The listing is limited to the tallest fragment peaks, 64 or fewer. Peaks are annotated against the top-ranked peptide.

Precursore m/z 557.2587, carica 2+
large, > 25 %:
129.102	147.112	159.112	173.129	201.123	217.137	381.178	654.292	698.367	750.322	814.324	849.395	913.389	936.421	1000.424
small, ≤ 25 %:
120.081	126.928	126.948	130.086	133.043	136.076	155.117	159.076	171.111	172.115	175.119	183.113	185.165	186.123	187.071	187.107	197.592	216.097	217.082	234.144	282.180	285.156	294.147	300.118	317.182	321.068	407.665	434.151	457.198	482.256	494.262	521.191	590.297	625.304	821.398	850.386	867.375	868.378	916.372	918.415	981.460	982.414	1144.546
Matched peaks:
y1 +K 147.112
y2 +M(ox) 294.147
y3 +S 381.178
y4 +L 494.262
y5 +C(cam) 654.292
y6 +C(cam) 814.324
y6++ 407.665
y7 +V 913.389
y7++ 457.198
y8 +S 1000.424
b2 +IS 201.123
y1-H2O 129.102
y1-NH3 130.086
y3-CH4SO 317.182
y5-CH4SO 590.297
y6-CH4SO 750.322
y7-CH4SO 849.395
y8-CH4SO 936.421
y8-H2O 982.414
b2-H2O 183.113
b3-H2O 282.180
a2 173.129
internal SV-CO 159.112
internal SV 187.107
internal C(cam)C(cam) 321.068
internal C(cam)C(cam)L 434.151
imm(C(cam)) 133.043
First choice: ISVC(cam)C(cam)LSM(ox)K (almost certain, 99%)
Calculated monoisotopic mass: 1112.5028 Da
Mass error: +0.0 ppm
Bonds covered: 8 of 8
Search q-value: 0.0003
From protein: Lethal(2) giant larvae protein-like 1 (Llgl1, A0A2B4RN89)
Location: 133-141
Protein's organism: Stylophora pistillata
Order not shown by the fragments: none

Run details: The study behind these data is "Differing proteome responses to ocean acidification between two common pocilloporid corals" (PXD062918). Biological source: Stylophora pistillata. Conditions of this sample: material: whole body tissue; treatment: seawater pCO2 ~940 ppm; time: 62 days; medium: seawater at 28 C; method: Q Exactive HF, label-free. Proteolytic enzyme: trypsin. Fragmentation | HCD.